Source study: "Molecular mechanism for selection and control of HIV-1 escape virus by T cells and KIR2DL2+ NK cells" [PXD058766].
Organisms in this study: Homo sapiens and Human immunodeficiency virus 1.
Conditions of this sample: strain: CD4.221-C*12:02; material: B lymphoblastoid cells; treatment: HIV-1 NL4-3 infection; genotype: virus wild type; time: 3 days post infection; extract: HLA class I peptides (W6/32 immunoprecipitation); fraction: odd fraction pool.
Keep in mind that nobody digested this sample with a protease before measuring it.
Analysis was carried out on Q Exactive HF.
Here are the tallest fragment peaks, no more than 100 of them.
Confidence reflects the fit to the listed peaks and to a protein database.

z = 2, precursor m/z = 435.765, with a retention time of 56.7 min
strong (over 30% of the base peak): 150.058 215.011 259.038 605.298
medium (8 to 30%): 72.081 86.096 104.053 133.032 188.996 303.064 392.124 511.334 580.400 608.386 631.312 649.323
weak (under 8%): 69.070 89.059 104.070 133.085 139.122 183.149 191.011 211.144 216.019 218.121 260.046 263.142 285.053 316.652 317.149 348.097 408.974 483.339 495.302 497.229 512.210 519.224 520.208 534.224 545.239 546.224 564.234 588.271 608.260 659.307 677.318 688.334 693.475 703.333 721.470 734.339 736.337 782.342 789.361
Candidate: AARVLPIM - 0.80; alternatively another sequence or form - 0.20
Peak annotations: 150.058 y1 | 263.142 y2 | 511.334 b5 | 608.386 b6 | 721.470 b7 | 483.339 a5 | 693.475 a7 | 72.081 V immonium | 86.096 L/I immonium | 104.053 M immonium